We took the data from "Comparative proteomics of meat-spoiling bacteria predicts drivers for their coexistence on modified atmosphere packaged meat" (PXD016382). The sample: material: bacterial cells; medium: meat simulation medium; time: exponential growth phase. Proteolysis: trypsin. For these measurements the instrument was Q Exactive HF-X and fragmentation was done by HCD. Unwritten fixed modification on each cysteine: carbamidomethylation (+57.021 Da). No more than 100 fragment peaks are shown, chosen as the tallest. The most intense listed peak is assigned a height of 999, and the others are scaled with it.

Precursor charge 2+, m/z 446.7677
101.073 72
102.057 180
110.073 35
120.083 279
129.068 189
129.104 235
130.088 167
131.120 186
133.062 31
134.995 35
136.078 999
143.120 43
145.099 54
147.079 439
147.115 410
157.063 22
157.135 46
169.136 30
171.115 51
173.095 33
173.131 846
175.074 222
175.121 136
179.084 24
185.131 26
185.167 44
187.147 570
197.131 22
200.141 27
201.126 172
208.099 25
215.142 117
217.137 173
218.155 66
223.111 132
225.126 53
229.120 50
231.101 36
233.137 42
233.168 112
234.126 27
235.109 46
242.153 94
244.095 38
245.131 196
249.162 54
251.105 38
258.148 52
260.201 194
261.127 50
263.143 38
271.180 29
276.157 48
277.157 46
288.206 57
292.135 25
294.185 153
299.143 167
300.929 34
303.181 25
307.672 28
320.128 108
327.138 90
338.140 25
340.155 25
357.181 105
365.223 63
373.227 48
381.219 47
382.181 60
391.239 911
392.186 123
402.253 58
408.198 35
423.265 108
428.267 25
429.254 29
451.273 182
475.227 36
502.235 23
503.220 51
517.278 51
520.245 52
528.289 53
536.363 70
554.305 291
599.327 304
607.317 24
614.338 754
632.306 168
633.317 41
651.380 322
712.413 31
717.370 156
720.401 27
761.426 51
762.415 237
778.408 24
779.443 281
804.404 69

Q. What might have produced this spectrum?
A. IQDLYLK
Posterior probability: 99%

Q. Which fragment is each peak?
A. [(101.073, "imm Q"), (129.104, "y1-18"), (130.088, "y1-17"), (136.078, "imm Y"), (147.115, "y1"), (225.126, "b2-17"), (242.153, "b2"), (260.201, "y2"), (340.155, "b3-17"), (357.181, "b3"), (381.219, "y6-18^2+"), (392.186, "internal DLY"), (423.265, "y3"), (520.245, "internal QDLY"), (651.380, "y5"), (761.426, "y6-18"), (762.415, "y6-17"), (779.443, "y6")]

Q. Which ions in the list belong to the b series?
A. b2 and b3.